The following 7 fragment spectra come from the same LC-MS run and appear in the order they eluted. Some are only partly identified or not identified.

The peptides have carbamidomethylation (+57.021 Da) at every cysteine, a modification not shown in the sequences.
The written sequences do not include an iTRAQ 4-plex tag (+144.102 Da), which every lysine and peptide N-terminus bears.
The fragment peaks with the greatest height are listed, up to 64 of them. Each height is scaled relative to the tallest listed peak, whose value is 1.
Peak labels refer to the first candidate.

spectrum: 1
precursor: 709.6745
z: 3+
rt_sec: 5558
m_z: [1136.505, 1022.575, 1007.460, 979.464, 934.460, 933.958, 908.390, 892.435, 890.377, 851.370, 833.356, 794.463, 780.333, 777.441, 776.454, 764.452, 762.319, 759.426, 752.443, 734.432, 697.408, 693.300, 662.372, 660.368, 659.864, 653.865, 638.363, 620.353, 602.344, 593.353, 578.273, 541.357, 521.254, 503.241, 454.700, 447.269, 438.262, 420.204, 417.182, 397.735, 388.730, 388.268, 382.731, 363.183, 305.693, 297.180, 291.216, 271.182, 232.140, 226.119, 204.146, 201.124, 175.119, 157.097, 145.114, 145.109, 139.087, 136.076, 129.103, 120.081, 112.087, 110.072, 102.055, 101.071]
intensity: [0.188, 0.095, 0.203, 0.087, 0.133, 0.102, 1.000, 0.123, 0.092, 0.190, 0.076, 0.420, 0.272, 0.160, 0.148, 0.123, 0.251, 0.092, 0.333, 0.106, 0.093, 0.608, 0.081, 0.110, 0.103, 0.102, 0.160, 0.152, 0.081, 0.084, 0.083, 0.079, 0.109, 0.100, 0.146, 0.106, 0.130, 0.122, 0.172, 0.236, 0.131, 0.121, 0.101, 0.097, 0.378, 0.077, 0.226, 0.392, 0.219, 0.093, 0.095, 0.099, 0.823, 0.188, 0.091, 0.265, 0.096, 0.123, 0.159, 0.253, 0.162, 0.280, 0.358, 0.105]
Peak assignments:
| m/z | ion |
|---|---|
| 102.055 | immonium E |
| 112.087 | immonium R-NH3 |
| 129.103 | int(GV-CO) |
| 145.109 | intact tag |
| 157.097 | int(GV) |
| 175.119 | y1 |
| 204.146 | a1 |
| 232.140 | b1 |
| 271.182 | y4++ |
| 305.693 | y5-H3PO4++ |
| 363.183 | b2 |
| 397.735 | y7-H3PO4++ |
| 420.204 | b3 |
| 447.269 | y8-H3PO4++ |
| 503.241 | b4-H2O |
| 521.254 | b4 |
| 541.357 | y4 |
| 578.273 | b5 |
| 693.300 | b6 |
| 697.408 | y6-H3PO4 |
| 762.319 | b7-H2O |
| 780.333 | b7 |
| 794.463 | y7-H3PO4 |
| 833.356 | b8-H2O |
| 851.370 | b8 |
| 890.377 | b9-H2O |
| 892.435 | y7 |
| 908.390 | b9 |
| 979.464 | a10 |
| 1007.460 | b10 |
| 1022.575 | y9-H3PO4 |
| 1136.505 | b11 |
Peptide matches:
1. SMGTGDSAGVEVPSS(ph)PLRR - 0.90
2. SMGTGDSAGVEVPS(ph)SPLRR - 0.05
These differ only in where the modification sits.

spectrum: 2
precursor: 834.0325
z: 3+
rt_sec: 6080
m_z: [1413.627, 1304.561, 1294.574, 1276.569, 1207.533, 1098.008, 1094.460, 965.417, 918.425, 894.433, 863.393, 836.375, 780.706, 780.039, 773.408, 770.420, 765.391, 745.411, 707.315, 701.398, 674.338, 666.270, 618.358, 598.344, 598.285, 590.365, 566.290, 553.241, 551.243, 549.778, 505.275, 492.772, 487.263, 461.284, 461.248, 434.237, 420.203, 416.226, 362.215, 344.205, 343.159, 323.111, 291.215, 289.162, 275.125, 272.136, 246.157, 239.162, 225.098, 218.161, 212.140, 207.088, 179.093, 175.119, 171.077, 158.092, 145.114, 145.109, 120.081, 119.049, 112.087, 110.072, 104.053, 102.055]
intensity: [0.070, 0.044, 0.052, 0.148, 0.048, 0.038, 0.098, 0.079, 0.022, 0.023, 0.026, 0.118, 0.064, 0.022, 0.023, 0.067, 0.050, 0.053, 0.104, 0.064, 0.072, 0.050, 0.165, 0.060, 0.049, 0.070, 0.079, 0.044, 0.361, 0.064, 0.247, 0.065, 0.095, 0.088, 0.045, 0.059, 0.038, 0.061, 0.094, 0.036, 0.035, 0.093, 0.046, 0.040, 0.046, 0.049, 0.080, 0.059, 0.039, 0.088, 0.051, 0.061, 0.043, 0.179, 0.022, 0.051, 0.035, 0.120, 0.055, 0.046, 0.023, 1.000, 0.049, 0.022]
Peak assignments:
| m/z | ion |
|---|---|
| 102.055 | immonium E |
| 104.053 | immonium M |
| 110.072 | immonium H |
| 112.087 | immonium R-NH3 |
| 145.109 | intact tag |
| 158.092 | y1-NH3 |
| 175.119 | y1 |
| 207.088 | int(SH-H2O) |
| 218.161 | a1 |
| 225.098 | int(SH) |
| 246.157 | b1 |
| 272.136 | y2-NH3 |
| 275.125 | int(HH) |
| 289.162 | y2 |
| 416.226 | b3-H2O |
| 420.203 | y3 |
| 434.237 | b3 |
| 487.263 | b4-H2O |
| 505.275 | b4 |
| 551.243 | y4 |
| 590.365 | a5 |
| 598.285 | b10-H3PO4++ |
| 618.358 | b5 |
| 666.270 | y5 |
| 701.398 | b6-CH4SO |
| 707.315 | y12-H3PO4++ |
| 765.391 | b6 |
| 836.375 | y7 |
| 965.417 | y8 |
| 1094.460 | y9 |
| 1276.569 | y11-H3PO4 |
| 1413.627 | y12-H3PO4 |
Peptide matches:
1. TSTAIM(ox)SHHS(ph)LEEGLDMMNR - 0.98

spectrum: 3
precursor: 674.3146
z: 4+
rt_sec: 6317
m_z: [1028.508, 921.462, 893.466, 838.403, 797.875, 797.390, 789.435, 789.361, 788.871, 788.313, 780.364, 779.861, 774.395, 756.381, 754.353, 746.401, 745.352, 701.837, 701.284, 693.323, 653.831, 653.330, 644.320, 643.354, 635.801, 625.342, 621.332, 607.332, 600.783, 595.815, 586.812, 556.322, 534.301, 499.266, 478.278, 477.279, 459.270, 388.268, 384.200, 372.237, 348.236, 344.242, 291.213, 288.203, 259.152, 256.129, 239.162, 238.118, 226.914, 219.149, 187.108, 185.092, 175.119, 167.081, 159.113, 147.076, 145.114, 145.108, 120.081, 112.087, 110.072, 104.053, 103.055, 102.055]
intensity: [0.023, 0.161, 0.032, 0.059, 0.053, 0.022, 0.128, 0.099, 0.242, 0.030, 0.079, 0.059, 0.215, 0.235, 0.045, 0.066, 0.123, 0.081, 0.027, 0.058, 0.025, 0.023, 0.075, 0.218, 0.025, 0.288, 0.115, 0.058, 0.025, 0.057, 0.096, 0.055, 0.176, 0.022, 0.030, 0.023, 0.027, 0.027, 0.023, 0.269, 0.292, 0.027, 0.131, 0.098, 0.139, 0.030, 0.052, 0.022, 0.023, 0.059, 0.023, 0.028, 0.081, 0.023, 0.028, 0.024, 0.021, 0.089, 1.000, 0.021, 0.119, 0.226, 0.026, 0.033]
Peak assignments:
| m/z | ion |
|---|---|
| 102.055 | immonium E |
| 104.053 | immonium M |
| 112.087 | immonium R-NH3 |
| 120.081 | immonium F |
| 145.108 | intact tag |
| 159.113 | int(VS-CO) |
| 167.081 | int(PS-H2O) |
| 185.092 | int(PS) |
| 187.108 | int(VS) |
| 238.118 | int(PAS-H2O) |
| 256.129 | int(PAS) |
| 259.152 | b1 |
| 291.213 | y1 |
| 344.242 | a2 |
| 348.236 | y2 |
| 372.237 | b2 |
| 459.270 | y3-H2O |
| 477.279 | y3 |
| 534.301 | y4 |
| 556.322 | b4 |
| 586.812 | y11-H3PO4++ |
| 621.332 | y5 |
| 625.342 | b5-H2O |
| 635.801 | y11++ |
| 643.354 | b5 |
| 644.320 | y12-H3PO4++ |
| 701.837 | y13-H3PO4++ |
| 745.352 | y14-H3PO4++ |
| 746.401 | a6 |
| 756.381 | b6-H2O |
| 774.395 | b6 |
| 788.871 | y15-H3PO4++ |
| 838.403 | y16-H3PO4++ |
| 893.466 | a7 |
| 921.462 | b7 |
Peptide matches:
1. NLPSSMFVSSDDASRS(ph)PASGEGK - 0.75
2. NLPSSMFVSSDDAS(ph)RSPASGEGK - 0.20
These differ only in where the modification sits.

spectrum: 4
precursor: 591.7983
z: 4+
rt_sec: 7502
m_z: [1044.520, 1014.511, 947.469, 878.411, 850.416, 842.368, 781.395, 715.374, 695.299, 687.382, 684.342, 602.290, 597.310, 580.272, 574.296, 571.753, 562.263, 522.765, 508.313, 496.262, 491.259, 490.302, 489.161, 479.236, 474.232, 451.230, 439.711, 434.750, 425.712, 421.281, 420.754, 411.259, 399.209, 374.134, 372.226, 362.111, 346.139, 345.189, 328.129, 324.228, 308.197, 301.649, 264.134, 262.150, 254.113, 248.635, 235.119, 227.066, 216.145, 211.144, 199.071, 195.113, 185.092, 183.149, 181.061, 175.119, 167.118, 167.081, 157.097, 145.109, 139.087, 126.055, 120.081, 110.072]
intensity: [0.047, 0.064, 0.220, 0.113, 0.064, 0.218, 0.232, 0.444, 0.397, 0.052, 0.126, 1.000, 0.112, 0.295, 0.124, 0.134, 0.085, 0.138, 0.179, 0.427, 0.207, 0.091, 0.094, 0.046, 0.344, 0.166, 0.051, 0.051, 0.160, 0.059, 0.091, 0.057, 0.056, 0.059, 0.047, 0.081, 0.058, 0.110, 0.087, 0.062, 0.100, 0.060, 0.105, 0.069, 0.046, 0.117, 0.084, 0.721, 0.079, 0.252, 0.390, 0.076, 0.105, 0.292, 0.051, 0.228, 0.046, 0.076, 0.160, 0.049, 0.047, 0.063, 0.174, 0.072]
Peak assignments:
| m/z | ion |
|---|---|
| 110.072 | immonium H |
| 145.109 | intact tag |
| 157.097 | int(SP-CO) |
| 167.081 | int(SP-H2O) |
| 167.118 | int(PP-CO) |
| 175.119 | y1 |
| 183.149 | int(LP-CO) |
| 185.092 | int(SP) |
| 195.113 | int(PP) |
| 211.144 | int(LP) |
| 216.145 | b1 |
| 235.119 | int(PH) |
| 248.635 | y4++ |
| 262.150 | y2 |
| 308.197 | int(LPP) |
| 324.228 | int(PLL) |
| 345.189 | b2 |
| 362.111 | int(PPS(ph)) |
| 399.209 | y3 |
| 411.259 | int(PLLS) |
| 421.281 | int(LPPL) |
| 425.712 | y8-H3PO4++ |
| 474.232 | b3 |
| 479.236 | y4-NH3 |
| 496.262 | y4 |
| 508.313 | int(PPLLS) |
| 522.765 | y10-H3PO4++ |
| 571.753 | y10++ |
| 574.296 | a4 |
| 597.310 | y5 |
| 602.290 | b4 |
| 684.342 | y6 |
| 687.382 | a5 |
| 715.374 | b5 |
| 781.395 | y7 |
| 850.416 | y8-H3PO4 |
| 947.469 | y9-H3PO4 |
| 1044.520 | y10-H3PO4 |
Peptide matches:
1. AEEQLPPLLSPPS(ph)PSTPHSR - 0.99

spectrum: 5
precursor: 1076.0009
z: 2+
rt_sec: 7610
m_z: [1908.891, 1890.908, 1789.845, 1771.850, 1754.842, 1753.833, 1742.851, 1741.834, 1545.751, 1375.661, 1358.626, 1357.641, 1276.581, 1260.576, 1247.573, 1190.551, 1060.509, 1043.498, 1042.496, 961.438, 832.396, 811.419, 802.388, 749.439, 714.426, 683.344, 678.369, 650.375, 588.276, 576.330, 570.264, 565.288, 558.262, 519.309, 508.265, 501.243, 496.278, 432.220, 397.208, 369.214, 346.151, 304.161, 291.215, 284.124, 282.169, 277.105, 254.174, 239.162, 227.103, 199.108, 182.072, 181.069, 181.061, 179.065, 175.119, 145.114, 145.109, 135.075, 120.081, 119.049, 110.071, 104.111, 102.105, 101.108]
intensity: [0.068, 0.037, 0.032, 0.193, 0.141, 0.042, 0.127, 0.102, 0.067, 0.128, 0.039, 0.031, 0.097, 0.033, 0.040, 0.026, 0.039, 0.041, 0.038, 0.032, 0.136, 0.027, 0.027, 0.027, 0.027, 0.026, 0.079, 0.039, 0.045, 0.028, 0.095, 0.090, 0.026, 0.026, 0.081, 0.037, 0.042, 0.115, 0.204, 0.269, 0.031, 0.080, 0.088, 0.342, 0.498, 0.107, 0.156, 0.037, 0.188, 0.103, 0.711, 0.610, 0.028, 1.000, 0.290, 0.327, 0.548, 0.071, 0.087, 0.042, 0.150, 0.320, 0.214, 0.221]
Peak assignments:
| m/z | ion |
|---|---|
| 110.071 | immonium H |
| 145.109 | intact tag |
| 175.119 | y1 |
| 254.174 | a1 |
| 282.169 | b1 |
| 284.124 | int(PEG) |
| 304.161 | y2 |
| 397.208 | int(PEGI) |
| 432.220 | y3 |
| 496.278 | int(PEGIV) |
| 501.243 | y4-H3PO4 |
| 508.265 | b3 |
| 565.288 | b4 |
| 588.276 | y5-H3PO4 |
| 650.375 | a5 |
| 678.369 | b5 |
| 832.396 | y7-H3PO4 |
| 961.438 | y8-H3PO4 |
| 1060.509 | y9-H3PO4 |
| 1276.581 | y11-H3PO4 |
| 1375.661 | y12-H3PO4 |
| 1545.751 | y14-H3PO4 |
| 1771.850 | y16-H3PO4 |
Peptide matches:
1. HPEGIVSEVEMLSS(ph)QER - 0.85
2. HPEGIVSEVEMLS(ph)SQER - 0.15
These differ only in where the modification sits.

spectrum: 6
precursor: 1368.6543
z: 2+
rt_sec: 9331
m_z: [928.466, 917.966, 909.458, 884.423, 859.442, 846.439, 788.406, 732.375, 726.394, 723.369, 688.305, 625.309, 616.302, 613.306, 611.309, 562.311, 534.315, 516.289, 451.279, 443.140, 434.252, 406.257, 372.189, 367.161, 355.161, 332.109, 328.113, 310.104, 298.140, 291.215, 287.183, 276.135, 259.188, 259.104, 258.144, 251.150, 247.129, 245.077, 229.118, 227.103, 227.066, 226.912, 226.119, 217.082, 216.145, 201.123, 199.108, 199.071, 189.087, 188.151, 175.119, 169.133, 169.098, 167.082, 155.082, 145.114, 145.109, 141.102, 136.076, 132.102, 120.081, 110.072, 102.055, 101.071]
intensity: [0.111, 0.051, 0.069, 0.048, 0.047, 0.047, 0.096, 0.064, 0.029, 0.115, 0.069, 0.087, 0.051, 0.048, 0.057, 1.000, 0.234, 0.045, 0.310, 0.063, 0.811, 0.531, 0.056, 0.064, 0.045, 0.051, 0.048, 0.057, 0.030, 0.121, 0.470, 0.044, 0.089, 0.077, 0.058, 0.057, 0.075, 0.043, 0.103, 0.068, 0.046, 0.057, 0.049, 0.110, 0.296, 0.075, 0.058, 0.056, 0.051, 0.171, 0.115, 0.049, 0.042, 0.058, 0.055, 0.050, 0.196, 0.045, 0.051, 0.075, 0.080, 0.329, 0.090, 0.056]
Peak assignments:
| m/z | ion |
|---|---|
| 101.071 | immonium Q |
| 102.055 | immonium E |
| 110.072 | immonium H |
| 120.081 | immonium F |
| 132.102 | y1 |
| 145.109 | intact tag |
| 188.151 | a1 |
| 189.087 | int(ES-CO) |
| 199.071 | int(ES-H2O) |
| 199.108 | int(PE-CO) |
| 216.145 | b1 |
| 217.082 | int(ES) |
| 226.119 | int(QP) |
| 227.066 | int(ED-H2O) |
| 227.103 | int(PE) |
| 229.118 | y2-H2O |
| 245.077 | int(ED) |
| 247.129 | y2 |
| 251.150 | int(HL) |
| 258.144 | int(SGL) |
| 259.104 | int(NSG) |
| 259.188 | a2 |
| 276.135 | int(FQ) |
| 287.183 | b2 |
| 298.140 | int(PEA) |
| 332.109 | int(SED) |
| 355.161 | int(QPE) |
| 372.189 | int(LNSG) |
| 406.257 | a3 |
| 434.252 | b3 |
| 534.315 | a4 |
| 562.311 | b4 |
| 732.375 | b13-H3PO4++ |
| 788.406 | b6 |
| 859.442 | b7 |
| 917.966 | b17-H3PO4++ |
| 928.466 | b8-H3PO4 |
Peptide matches:
1. AAFQPEAS(ph)PSHLTLNSGLVESEDL - 0.65
2. AAFQPEASPS(ph)HLTLNSGLVESEDL - 0.25
These differ only in where the modification sits.

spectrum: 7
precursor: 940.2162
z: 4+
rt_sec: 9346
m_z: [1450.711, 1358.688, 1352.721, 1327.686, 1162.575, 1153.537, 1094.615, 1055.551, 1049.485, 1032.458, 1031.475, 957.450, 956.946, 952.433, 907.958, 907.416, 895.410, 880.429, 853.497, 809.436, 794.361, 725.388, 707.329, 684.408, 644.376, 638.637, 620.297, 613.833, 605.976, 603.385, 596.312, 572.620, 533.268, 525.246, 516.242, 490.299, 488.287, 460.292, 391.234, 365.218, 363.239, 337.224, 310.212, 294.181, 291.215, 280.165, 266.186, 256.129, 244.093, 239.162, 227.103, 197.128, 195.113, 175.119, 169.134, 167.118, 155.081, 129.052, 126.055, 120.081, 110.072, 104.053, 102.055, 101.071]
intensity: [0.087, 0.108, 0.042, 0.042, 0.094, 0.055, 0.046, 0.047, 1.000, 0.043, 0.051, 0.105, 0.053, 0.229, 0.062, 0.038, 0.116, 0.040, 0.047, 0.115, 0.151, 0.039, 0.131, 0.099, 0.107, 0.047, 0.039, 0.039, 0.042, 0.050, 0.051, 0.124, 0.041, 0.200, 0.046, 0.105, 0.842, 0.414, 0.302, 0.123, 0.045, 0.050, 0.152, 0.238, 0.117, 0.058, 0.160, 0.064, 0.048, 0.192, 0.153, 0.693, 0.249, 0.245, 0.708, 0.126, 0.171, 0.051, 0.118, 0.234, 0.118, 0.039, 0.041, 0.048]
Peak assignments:
| m/z | ion |
|---|---|
| 101.071 | immonium Q |
| 102.055 | immonium E |
| 175.119 | y1 |
| 256.129 | int(PGT) |
| 294.181 | int(VPP) |
| 310.212 | int(PVL) |
| 365.218 | int(PPAV) |
| 391.234 | int(VPPP) |
| 488.287 | int(PPPPV) |
| 490.299 | int(PPVPV) |
| 516.242 | y4-NH3 |
| 525.246 | y10++ |
| 533.268 | y4 |
| 603.385 | int(PPVPVL) |
| 620.297 | y5 |
| 707.329 | y6 |
| 794.361 | y7 |
| 895.410 | y8 |
| 907.416 | b15++ |
| 907.958 | b16-H3PO4++ |
| 952.433 | y9 |
| 956.946 | b16++ |
| 957.450 | b16++ isotope |
| 1031.475 | y10-H2O |
| 1032.458 | y10-NH3 |
| 1049.485 | y10 |
| 1153.537 | b9-H2O |
| 1162.575 | y11 |
| 1358.688 | y13 |
| 1450.711 | b12-H3PO4 |
Peptide matches:
1. VRVSTETSS(ph)PLS(ph)PPAVPPPPVPVLPGTSSSQTER - 0.20
2. VRVSTETS(ph)S(ph)PLSPPAVPPPPVPVLPGTSSSQTER - 0.15
3. VRVS(ph)TETSS(ph)PLSPPAVPPPPVPVLPGTSSSQTER - 0.10
4. VRVSTET(ph)SS(ph)PLSPPAVPPPPVPVLPGTSSSQTER - 0.10
5. none of these - 0.45
These differ only in where the modification sits.

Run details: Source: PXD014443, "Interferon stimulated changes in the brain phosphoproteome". The sample under study is from Mus musculus. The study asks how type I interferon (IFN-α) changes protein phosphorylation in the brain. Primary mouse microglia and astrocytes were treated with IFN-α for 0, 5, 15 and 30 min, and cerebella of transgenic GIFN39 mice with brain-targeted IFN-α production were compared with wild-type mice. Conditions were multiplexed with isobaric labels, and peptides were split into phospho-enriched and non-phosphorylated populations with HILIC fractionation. Peptides were generated by digestion with trypsin. Instrument = Q Exactive.